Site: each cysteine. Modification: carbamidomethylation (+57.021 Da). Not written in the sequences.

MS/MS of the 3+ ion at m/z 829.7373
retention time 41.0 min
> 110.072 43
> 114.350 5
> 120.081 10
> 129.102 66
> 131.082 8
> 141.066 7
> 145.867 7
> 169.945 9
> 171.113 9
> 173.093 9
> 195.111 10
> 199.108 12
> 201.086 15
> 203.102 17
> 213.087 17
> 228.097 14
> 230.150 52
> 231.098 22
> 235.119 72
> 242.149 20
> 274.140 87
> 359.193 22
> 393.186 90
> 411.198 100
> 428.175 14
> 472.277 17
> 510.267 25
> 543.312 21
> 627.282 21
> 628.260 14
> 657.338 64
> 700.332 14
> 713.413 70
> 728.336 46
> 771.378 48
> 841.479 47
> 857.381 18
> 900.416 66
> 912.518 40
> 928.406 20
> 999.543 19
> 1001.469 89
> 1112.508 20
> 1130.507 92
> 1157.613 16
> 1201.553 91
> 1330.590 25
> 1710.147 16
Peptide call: TKELAGLQASGTEAETENFVHPTG
Confidence: firm, 99%
Formula: C106H167N29O40
Calculated mass: 2486.1925 Da
Cleavages seen: 18 of 23
Measured neutral mass: 2486.190 Da
Order taken from the database: T1-K2, G6-L7, G11-T12, P22-G24
Matched peaks: 110.072 H immonium; 120.081 F immonium; 171.113 int. GL; 173.093 int. EA-CO; 199.108 int. PT; 201.086 int. EA; 203.102 int. TE-CO; 213.087 int. TE-H2O; 230.150 b2; 231.098 int. TE; 235.119 int. HP; 242.149 int. LQ; 274.140 y3; 359.193 b3; 393.186 y4-H2O; 411.198 y4; 472.277 b4; 510.267 y5; 543.312 b5; 657.338 y6; 713.413 b7; 771.378 y7; 841.479 b8; 900.416 y8; 912.518 b9; 999.543 b10; 1001.469 y9; 1112.508 y10-H2O; 1130.507 y10; 1157.613 b12; 1201.553 y11; 1330.590 y12

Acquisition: The sample comes from Homo sapiens. Dissociation method: HCD.